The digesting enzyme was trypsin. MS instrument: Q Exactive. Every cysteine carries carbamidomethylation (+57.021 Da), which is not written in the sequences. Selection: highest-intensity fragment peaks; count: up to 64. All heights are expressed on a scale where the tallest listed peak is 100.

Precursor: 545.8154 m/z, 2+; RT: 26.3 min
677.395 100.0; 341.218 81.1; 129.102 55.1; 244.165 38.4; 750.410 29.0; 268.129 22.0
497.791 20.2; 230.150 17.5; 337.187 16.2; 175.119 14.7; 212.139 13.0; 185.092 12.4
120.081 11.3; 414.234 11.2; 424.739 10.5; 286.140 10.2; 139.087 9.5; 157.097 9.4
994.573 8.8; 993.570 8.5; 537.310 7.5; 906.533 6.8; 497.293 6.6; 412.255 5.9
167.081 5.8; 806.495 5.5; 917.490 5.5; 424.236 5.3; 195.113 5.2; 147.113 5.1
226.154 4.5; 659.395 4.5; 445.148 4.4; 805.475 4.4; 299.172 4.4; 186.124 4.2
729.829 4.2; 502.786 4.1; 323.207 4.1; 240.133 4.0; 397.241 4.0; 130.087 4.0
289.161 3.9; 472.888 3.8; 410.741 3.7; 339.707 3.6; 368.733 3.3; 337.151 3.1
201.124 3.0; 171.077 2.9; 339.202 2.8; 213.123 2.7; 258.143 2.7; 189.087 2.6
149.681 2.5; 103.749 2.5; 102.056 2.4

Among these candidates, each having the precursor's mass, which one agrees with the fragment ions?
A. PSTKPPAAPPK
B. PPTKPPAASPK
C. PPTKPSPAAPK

PSTKPPAAPPK, choice A.

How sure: almost certain
What each peak is: y1-H2O = 129.102; y1-NH3 = 130.087; y1 = 147.113; a2 = 157.097; b2-H2O = 167.081; ST-H2O internal = 171.077; b2 = 185.092; ST internal = 189.087; PP internal = 195.113; TK-H2O internal = 212.139; y2-H2O = 226.154; TK internal = 230.150; PAA internal = 240.133; y2 = 244.165; a3 = 258.143; b3-H2O = 268.129; b3 = 286.140; y3-H2O = 323.207; PPAA internal = 337.187; y7^2 = 339.202; y3 = 341.218; y4 = 412.255; b4 = 414.234; b9^2 = 424.236; y10^2 = 497.293; y7 = 677.395; b8 = 750.410; y9 = 906.533; y10 = 993.570; y10 M+1 = 994.573